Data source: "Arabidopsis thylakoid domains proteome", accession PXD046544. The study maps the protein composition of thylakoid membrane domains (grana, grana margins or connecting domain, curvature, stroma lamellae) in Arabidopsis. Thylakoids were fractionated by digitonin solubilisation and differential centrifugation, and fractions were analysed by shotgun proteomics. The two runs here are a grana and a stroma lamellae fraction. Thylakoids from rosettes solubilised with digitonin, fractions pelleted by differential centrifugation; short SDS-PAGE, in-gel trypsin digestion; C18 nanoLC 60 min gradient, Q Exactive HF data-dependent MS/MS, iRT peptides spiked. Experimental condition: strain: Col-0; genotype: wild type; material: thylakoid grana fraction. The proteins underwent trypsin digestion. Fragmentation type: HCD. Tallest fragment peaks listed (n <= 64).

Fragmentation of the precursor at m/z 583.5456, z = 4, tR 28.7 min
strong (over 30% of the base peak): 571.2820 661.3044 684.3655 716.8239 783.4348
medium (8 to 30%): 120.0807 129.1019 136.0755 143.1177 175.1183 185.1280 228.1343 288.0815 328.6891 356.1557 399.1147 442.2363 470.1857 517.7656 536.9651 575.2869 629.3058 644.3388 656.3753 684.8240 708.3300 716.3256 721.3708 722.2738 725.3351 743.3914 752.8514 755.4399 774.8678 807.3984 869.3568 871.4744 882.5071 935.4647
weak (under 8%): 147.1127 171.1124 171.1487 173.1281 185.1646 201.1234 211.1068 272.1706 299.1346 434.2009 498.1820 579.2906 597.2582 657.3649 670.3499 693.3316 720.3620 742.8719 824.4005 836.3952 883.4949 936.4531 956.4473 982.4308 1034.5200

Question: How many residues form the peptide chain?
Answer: The peptide is 20 residues long.

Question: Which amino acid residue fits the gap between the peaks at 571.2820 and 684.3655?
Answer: Measured gap 113.0835 versus residue mass 113.0841: a match to leucine or isoleucine (L/I).

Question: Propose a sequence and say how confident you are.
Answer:
* GRLDEIVVQGDDVQVEEM[Oxidation]RK	99%

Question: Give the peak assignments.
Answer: 129.1019 (y1-H2O), 147.1127 (y1), 228.1343 (internal VQ), 288.0815 (internal GDD), 442.2363 (b4), 517.7656 (y8^2), 571.2820 (b5), 575.2869 (y9^2), 579.2906 (y4), 629.3058 (y11-CH4SO^2), 644.3388 (y5-CH4SO), 656.3753 (a6), 661.3044 (y11^2), 684.3655 (b6), 693.3316 (y12-CH4SO^2), 708.3300 (y5), 716.3256 (y12-H2O^2), 716.8239 (y12-NH3^2), 725.3351 (y12^2), 742.8719 (y13-CH4SO^2), 755.4399 (a7), 774.8678 (y13^2), 783.4348 (b7), 807.3984 (y6), 824.4005 (y14^2), 882.5071 (b8), 935.4647 (y7), 936.4531 (y16-H2O^2), 1034.5200 (y8)

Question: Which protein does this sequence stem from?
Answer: Protein COFACTOR ASSEMBLY OF COMPLEX C SUBUNIT B CCB1, chloroplastic (CCB1, Q9LSE4), residues 228 to 247; it is shared, with other genes numbering 2.

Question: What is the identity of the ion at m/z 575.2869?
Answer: Assignment for m/z 575.2869: y9^2, i.e. the last 9 residues (DVQVEEMRK), charge 2+.